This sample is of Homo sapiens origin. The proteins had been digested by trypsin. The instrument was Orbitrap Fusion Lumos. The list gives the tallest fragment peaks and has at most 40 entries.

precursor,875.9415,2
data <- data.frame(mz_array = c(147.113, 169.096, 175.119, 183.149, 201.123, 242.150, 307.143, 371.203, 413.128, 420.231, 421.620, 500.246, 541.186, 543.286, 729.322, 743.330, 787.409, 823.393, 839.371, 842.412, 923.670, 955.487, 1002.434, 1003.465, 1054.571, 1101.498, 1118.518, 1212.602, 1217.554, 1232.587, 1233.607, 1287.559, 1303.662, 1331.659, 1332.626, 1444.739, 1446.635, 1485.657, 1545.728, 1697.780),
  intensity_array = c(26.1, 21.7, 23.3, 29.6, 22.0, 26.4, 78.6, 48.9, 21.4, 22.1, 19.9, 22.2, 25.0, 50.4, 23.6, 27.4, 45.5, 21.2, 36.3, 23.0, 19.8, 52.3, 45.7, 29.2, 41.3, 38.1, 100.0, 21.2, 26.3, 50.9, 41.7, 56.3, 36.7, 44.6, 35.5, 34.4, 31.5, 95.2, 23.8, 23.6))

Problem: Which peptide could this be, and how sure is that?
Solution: DLGGRDDLLYNVIC(cam)K (confidence 0.99)

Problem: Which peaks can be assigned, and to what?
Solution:
  147.113 y1
  307.143 y2
  420.231 y3
  729.322 b7
  842.412 b8
  955.487 b9
  1232.587 b11
  1331.659 b12
  1444.739 b13
  201.123 a2
  1303.662 a12
Probable second peptide in the scan: AGLQEGDQVLAVNDVDFQDIEHSK [z=3] - b3 242.150, y3 371.203, y4 500.246, y9 1118.518, y13 1545.728